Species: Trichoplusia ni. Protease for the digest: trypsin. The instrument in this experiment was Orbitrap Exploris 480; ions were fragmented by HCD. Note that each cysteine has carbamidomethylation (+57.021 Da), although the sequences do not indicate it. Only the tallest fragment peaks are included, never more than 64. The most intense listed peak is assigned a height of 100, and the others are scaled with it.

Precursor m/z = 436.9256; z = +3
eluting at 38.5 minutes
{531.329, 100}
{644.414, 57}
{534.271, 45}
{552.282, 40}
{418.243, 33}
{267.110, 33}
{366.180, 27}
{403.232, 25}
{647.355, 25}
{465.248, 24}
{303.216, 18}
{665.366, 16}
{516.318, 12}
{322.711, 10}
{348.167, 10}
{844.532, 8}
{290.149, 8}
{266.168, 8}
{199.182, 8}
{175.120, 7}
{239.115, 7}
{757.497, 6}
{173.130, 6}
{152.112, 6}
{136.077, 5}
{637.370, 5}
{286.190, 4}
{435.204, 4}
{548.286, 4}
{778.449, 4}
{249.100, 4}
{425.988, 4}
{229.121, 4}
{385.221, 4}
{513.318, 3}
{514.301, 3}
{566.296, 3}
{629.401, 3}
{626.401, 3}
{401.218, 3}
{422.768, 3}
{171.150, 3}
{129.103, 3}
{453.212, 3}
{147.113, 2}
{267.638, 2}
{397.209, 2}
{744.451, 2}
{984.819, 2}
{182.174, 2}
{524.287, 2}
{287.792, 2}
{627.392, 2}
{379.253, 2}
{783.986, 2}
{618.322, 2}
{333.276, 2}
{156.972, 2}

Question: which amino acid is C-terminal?
K, that is, lysine.

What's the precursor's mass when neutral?
Neutral mass: 1307.755 Da; formula: (m/z − 1.00728) × 3.

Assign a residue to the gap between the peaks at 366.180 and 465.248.
A gap of 99.068 fits valine (V), residue mass 99.068.

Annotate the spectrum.
531.329: y4, 644.414: y5, 534.271: b5-H2O, 552.282: b5, 418.243: y3, 267.110: b2, 366.180: b3, 647.355: b6-H2O, 465.248: b4, 303.216: y2, 665.366: b6, 322.711: y5²⁺, 348.167: b3-H2O, 844.532: y7, 266.168: y4²⁺, 239.115: a2, 757.497: y6, 152.112: y2²⁺, 637.370: a6, 286.190: y2-NH3, 778.449: b7, 249.100: b2-H2O, 229.121: int EV, 385.221: int LDR, 513.318: y4-H2O, 514.301: y4-NH3, 626.401: y5-H2O, 401.218: y3-NH3, 422.768: y7²⁺, 129.103: y1-H2O, 147.113: y1, 267.638: b5-H2O²⁺, 524.287: a5, 627.392: y5-NH3, 379.253: y6²⁺

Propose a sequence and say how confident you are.
HEVVSLLLDRK (prob. 99%)

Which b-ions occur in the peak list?
b2, b3, b4, b5, b6 and b7.

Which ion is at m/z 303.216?
Ion y2 is the peak at m/z 303.216: the last 2 residues (RK), charge 1+.